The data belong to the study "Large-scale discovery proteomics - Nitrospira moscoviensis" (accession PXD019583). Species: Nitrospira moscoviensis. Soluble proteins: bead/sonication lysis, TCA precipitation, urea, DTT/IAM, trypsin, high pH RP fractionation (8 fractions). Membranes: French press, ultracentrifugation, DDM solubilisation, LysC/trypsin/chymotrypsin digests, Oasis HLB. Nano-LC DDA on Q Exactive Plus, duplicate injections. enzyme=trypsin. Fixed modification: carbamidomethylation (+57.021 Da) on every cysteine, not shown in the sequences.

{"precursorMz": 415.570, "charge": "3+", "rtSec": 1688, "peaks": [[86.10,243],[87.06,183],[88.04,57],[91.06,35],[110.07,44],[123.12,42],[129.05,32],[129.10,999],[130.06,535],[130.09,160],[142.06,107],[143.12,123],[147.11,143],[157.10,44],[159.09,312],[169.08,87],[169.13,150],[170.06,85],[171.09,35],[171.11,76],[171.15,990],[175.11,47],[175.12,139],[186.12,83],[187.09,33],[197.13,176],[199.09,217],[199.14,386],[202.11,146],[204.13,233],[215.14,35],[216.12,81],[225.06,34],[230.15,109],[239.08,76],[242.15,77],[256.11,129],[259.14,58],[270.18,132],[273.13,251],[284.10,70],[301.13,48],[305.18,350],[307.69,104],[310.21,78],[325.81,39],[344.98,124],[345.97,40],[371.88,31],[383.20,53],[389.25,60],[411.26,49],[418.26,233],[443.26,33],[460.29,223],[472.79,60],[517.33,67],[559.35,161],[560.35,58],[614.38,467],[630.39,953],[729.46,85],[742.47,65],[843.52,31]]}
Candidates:
- NWTTKPVITGK	98%
PTMs: none
Formula: C57H93N15O16
Calculated mass: 1243.6925 Da
Cleavages seen: 9 of 10
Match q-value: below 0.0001
Source protein: YhdP central domain-containing protein (NITMOv2_3250, A0A0K2GFA7)
Location: 775-785
Species: Nitrospira moscoviensis
Neutral mass: 1243.688 Da
Peak identities: {"Imm-L/I": 86.10, "a1": 87.06, "y1-H2O": 129.10, "y1-NH3": 130.09, "y1": 147.11, "Imm-W": 159.09, "y2-H2O": 186.12, "y2": 204.13, "a2": 273.13, "b2-NH3": 284.10, "b2": 301.13, "y3": 305.18, "y6^2": 307.69, "int(PVI)": 310.21, "int(PVIT)": 411.26, "y4": 418.26, "y9^2": 472.79, "y5": 517.33, "y6": 614.38, "y7": 742.47, "y8": 843.52}
Probable second peptide in the scan: VVAVALTR/2 at m/z 414.77, with y1 175.12, b2 199.14, b3 270.18, y3 389.25, y4 460.29, y5 559.35, y6 630.39, y7 729.46